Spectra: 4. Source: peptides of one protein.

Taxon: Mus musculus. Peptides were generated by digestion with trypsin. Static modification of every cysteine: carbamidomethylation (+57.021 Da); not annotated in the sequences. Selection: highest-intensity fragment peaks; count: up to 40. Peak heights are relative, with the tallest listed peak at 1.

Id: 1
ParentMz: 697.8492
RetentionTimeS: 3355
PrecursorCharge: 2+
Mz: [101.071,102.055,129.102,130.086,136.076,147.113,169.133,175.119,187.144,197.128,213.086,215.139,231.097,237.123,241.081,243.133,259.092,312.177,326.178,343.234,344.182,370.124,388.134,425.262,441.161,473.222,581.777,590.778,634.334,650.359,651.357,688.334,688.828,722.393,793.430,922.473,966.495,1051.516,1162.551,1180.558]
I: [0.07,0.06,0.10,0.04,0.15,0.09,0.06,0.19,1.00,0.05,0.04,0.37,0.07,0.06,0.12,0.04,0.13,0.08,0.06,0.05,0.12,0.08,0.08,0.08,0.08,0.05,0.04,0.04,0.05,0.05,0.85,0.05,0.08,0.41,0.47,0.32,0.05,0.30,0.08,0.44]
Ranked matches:
1. TIEEEAAPEIHR [0.99]
Matched peaks: imm E (102.055) | y1 (175.119) | a2 (187.144) | b2-H2O (197.128) | b2 (215.139) | EE-CO internal (231.097) | EE-H2O internal (241.081) | IE internal (243.133) | EE internal (259.092) | y2 (312.177) | b3 (344.182) | EEE-H2O internal (370.124) | EEE internal (388.134) | y3 (425.262) | b4 (473.222) | y10-H2O++ (581.777) | y10++ (590.778) | y5-NH3 (634.334) | y5 (651.357) | y6 (722.393) | y7 (793.430) | y8 (922.473) | y9 (1051.516) | y10-H2O (1162.551) | y10 (1180.558)

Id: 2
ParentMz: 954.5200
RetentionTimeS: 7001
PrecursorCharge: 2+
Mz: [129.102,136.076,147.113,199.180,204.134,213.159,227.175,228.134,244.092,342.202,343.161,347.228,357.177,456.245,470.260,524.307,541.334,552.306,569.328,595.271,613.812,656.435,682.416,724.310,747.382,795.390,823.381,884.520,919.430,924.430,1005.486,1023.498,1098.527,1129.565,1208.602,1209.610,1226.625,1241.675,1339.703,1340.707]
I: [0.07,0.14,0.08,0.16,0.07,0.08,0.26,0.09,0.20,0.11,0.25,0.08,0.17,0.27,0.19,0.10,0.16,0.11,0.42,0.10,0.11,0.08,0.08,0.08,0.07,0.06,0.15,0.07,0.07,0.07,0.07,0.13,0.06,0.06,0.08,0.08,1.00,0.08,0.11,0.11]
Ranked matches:
1. LLDQVIPPIGDDEVTVGK [0.99]
Matched peaks: y1-H2O (129.102) | y1 (147.113) | a2 (199.180) | y2 (204.134) | VI internal (213.159) | b2 (227.175) | QV internal (228.134) | DQ internal (244.092) | b3 (342.202) | DQV internal (343.161) | LDQ internal (357.177) | LDQV internal (456.245) | b4 (470.260) | a5 (541.334) | b5-NH3 (552.306) | b5 (569.328) | PPIGDD internal (595.271) | y12++ (613.812) | b6 (682.416) | y7 (747.382) | y9 (919.430) | y11 (1129.565) | y12-H2O (1208.602) | y12-NH3 (1209.610) | y12 (1226.625) | y13 (1339.703) | y13 M+1 (1340.707)

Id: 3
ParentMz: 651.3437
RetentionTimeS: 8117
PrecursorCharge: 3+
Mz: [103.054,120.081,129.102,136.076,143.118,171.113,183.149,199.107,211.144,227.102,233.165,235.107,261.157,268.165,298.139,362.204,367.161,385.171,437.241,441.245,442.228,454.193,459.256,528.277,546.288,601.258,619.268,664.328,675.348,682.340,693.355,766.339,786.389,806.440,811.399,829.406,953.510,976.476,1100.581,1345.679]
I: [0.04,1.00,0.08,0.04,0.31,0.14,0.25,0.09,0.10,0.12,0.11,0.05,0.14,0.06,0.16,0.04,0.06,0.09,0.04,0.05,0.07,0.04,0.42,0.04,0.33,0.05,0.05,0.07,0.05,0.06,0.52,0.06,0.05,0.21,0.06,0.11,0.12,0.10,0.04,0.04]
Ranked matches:
1. AVPIPEASSFFIFSPTNK [0.99]
Matched peaks: imm F (120.081) | y1-H2O (129.102) | a2 (143.118) | b2 (171.113) | PI-CO internal (183.149) | PT internal (199.107) | PI internal (211.144) | PE internal (227.102) | SF internal (235.107) | y2 (261.157) | b3 (268.165) | PEA internal (298.139) | y3 (362.204) | PEAS internal (385.171) | PIPE internal (437.241) | y4-H2O (441.245) | y4-NH3 (442.228) | y4 (459.256) | y5-H2O (528.277) | y5 (546.288) | PEASSF internal (619.268) | y6-H2O (675.348) | y6 (693.355) | y14++ (786.389) | y7 (806.440) | y8 (953.510) | y9 (1100.581) | y12 (1345.679)

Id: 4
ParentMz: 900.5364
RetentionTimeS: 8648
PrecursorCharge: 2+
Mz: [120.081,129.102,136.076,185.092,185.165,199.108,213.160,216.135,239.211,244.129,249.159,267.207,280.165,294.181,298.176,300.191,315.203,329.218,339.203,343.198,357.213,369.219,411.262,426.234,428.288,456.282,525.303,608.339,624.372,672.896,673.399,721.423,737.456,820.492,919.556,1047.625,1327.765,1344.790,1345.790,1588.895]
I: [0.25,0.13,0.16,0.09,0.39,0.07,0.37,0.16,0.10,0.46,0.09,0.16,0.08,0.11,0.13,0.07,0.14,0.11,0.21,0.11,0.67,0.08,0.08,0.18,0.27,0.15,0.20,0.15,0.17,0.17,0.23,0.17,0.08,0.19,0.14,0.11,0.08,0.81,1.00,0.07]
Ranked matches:
1. LVSGVPSLQVVLNSIFK [0.99]
Matched peaks: imm F (120.081) | y1-H2O (129.102) | PS internal (185.092) | a2 (185.165) | b2 (213.160) | VSG internal (244.129) | PSL-H2O internal (280.165) | y2 (294.181) | PSL internal (298.176) | b3 (300.191) | a4 (329.218) | b4-H2O (339.203) | VSGV internal (343.198) | b4 (357.213) | PSLQ internal (426.234) | a5 (428.288) | b5 (456.282) | PSLQV internal (525.303) | y5 (608.339) | y11++ (624.372) | y12++ (672.896) | y12++ M+1 (673.399) | y6 (721.423) | y7 (820.492) | y8 (919.556) | y9 (1047.625) | y12-NH3 (1327.765) | y12 (1344.790) | y12 M+1 (1345.790)

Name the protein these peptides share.
Voltage-dependent L-type calcium channel subunit alpha-1S (Cacna1s, Q02789).